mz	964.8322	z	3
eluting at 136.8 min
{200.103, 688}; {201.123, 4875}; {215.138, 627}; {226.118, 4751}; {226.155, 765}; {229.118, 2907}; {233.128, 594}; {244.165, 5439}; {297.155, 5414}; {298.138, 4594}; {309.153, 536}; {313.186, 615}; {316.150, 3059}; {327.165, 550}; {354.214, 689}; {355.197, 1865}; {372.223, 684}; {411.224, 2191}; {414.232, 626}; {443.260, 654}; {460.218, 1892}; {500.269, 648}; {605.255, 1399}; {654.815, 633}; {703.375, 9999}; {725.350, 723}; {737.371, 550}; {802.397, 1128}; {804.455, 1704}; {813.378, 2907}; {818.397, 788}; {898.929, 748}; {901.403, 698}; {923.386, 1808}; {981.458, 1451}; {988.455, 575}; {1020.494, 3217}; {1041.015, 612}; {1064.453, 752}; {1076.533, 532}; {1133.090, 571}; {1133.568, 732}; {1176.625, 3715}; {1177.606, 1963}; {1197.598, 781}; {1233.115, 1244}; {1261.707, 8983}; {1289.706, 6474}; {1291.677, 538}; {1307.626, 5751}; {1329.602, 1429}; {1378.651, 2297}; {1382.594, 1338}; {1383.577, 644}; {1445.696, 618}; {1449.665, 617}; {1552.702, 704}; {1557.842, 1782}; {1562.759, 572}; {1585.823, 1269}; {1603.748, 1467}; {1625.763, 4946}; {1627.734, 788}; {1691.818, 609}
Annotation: no ion series assigned
Putative peptide: unassigned

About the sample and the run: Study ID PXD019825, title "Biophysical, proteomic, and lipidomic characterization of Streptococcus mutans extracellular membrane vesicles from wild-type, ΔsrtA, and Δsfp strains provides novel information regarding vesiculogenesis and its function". The specimen is from Streptococcus mutans serotype C. Sample conditions: material: cytoplasmic membrane; medium: Terleckyj defined medium; genotype: srtA deletion. Digest: trypsin. MS instrument: Q Exactive HF.